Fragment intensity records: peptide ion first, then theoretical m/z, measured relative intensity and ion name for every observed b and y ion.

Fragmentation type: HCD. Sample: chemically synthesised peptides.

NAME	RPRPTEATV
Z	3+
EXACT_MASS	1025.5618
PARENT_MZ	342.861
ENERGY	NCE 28
Peak m/z,height [%],annotation
118.086,45,y1
205.635,3,b3^2
219.134,5,y2
304.685,10,b5^2
369.206,100,b6^2
404.725,73,b7^2
455.249,47,b8^2
737.405,3,b6
808.442,6,b7
//

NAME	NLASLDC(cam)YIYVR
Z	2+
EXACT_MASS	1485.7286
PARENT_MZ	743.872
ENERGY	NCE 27
Peak m/z,height [%],annotation
175.119,9,y1
228.134,69,b2
274.187,7,y2
299.171,38,b3
386.203,10,b4
437.251,26,y3
499.287,1,b5
550.335,9,y4
551.273,3,y8^2
594.790,1,y9^2
614.314,2,b6
630.308,5,y10^2
686.850,2,y11^2
713.398,10,y5
873.429,25,y6
937.408,1,b8
988.456,61,y7
1050.492,1,b9
1101.540,30,y8
1188.572,100,y9
1259.609,95,y10
//

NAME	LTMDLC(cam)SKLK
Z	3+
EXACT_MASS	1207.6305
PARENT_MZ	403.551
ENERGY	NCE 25
Peak m/z,height [%],annotation
147.113,42,y1
215.139,56,b2
260.197,15,y2
318.181,5,y5^2
374.723,18,y6^2
388.292,4,y3
432.236,30,y7^2
461.206,4,b4
475.324,25,y4
497.757,92,y8^2
548.280,100,y9^2
635.354,100,y5
748.439,33,y6
863.466,83,y7
949.448,2,b8
994.506,3,y8
//

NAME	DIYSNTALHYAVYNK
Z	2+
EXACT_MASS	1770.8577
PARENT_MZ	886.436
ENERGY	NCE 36
Peak m/z,height [%],annotation
147.113,42,y1
229.118,100,b2
261.156,88,y2
392.182,28,b3
424.219,71,y3
447.727,4,y7^2
479.214,9,b4
523.287,25,y4
539.788,2,y9^2
590.311,3,y10^2
593.257,2,b5
594.325,37,y5
647.333,2,y11^2
690.849,4,y12^2
694.304,9,b6
757.388,43,y6
765.341,10,b7
772.381,8,y13^2
813.383,2,b14^2
878.425,7,b8
894.447,46,y7
1007.531,17,y8
1015.484,24,b9
1078.568,15,y9
1178.548,16,b10
1249.585,16,b11
1293.659,8,y11
1348.653,7,b12
1380.691,14,y12
1543.754,5,y13
//

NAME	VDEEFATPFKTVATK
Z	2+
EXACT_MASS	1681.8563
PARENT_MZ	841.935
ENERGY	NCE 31
Peak m/z,height [%],annotation
147.113,15,y1
215.103,30,b2
248.160,23,y2
319.198,24,y3
344.145,25,b3
418.266,11,y4
446.269,4,y8^2
473.188,24,b4
496.792,3,y9^2
519.314,17,y5
605.845,12,y11^2
620.256,9,b5
647.409,8,y6
670.366,7,y12^2
734.888,20,y13^2
792.401,18,y14^2
891.530,100,y8
992.578,45,y9
1063.615,47,y10
1210.683,27,y11
1265.605,4,b11
1339.726,9,y12
1364.673,3,b12
//

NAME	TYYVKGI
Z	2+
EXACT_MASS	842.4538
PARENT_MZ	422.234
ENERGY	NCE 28
Peak m/z,height [%],annotation
132.102,4,y1
189.123,2,y2
265.118,17,b2
290.179,1,y5^2
317.218,100,y3
371.710,2,y6^2
416.287,20,y4
428.182,2,b3
579.350,32,y5
712.366,1,b6
742.413,3,y6
//

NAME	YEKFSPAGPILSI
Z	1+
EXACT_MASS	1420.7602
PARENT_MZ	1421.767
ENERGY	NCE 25
Peak m/z,height [%],annotation
542.355,9,y5
599.376,10,y6
655.309,10,b5
767.466,100,y8
823.398,29,b7
854.498,25,y9
880.420,23,b8
1090.557,10,b10
1129.662,8,y11
1203.641,21,b11
1290.673,10,b12
//

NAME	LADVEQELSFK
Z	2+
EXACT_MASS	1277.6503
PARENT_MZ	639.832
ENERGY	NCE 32
Peak m/z,height [%],annotation
147.113,13,y1
185.128,65,b2
294.181,15,y2
300.155,97,b3
381.213,45,y3
399.224,7,b4
440.724,1,y7^2
490.258,2,y8^2
494.297,25,y4
528.266,3,b5
623.340,21,y5
656.325,1,b6
751.398,38,y6
785.368,4,b7
880.441,87,y7
979.509,35,y8
1094.536,100,y9
1165.573,41,y10
//

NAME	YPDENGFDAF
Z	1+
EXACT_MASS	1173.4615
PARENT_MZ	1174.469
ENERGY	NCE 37
Peak m/z,height [%],annotation
166.086,21,y1
237.123,14,y2
261.123,36,b2
376.150,100,b3
505.193,51,b4
619.236,19,b5
676.257,17,b6
938.353,9,b8
//

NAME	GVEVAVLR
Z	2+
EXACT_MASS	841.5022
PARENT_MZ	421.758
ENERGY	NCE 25
Peak m/z,height [%],annotation
157.097,43,b2
175.119,7,y1
229.658,5,y4^2
279.192,1,y5^2
286.140,29,b3
288.203,28,y2
343.713,2,y6^2
385.208,4,b4
387.271,21,y3
393.248,1,y7^2
456.245,3,b5
458.309,78,y4
555.314,1,b6
557.377,62,y5
668.398,9,b7
686.420,100,y6
//

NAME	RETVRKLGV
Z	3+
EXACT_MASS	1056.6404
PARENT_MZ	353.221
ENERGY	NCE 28
Peak m/z,height [%],annotation
118.086,34,y1
175.108,27,y2
286.151,13,b2
286.698,1,y5^2
288.192,1,y3
321.688,20,b5^2
336.232,2,y6^2
385.735,76,b6^2
386.756,9,y7^2
387.199,21,b3
416.287,4,y4
442.277,34,b7^2
451.277,12,y8^2
470.788,100,b8^2
486.267,7,b4
572.388,7,y5
642.368,4,b5
671.456,2,y6
772.504,5,y7
901.547,5,y8
//